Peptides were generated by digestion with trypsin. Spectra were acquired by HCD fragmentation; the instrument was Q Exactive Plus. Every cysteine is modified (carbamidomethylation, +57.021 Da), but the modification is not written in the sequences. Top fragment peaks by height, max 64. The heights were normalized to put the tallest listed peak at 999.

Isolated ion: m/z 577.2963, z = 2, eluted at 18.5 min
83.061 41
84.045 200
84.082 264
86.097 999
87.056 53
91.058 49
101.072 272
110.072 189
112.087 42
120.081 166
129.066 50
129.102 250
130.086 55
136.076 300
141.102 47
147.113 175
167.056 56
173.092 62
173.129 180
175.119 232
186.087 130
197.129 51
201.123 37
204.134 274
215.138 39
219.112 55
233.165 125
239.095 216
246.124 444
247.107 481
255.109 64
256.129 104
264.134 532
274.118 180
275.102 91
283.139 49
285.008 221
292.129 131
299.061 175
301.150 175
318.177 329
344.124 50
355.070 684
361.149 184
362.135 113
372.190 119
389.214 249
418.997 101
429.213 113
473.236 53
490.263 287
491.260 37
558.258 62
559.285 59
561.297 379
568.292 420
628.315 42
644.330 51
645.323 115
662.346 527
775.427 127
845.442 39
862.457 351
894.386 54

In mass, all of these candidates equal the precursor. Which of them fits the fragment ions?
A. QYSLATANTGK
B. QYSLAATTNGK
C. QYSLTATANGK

Answer: C
Matches (b and y ions) = 7 for A, 7 for B and 10 for C.

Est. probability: 0.99
Annotated peaks:
y1 147.113
y2 204.134
y3 318.177
y4 389.214
y5 490.263
y6 561.297
y7 662.346
y8 775.427
y9 862.457
b2 292.129
y1-H2O 129.102
y1-NH3 130.086
y3-NH3 301.150
y4-NH3 372.190
y5-NH3 473.236
y7-H2O 644.330
y7-NH3 645.323
y9-NH3 845.442
b2-H2O 274.118
b2-NH3 275.102
b3-H2O 361.149
b3-NH3 362.135
a1 101.072
a2 264.134
parent-H2O++ 568.292
TA internal 173.092
SL-CO internal 173.129
AN internal 186.087
LT-H2O internal 197.129
SL internal 201.123
LT internal 215.138
imm. Q-NH3 84.045
imm. K-NH3 84.082
imm. L/I 86.097
imm. N 87.056
imm. Y 136.076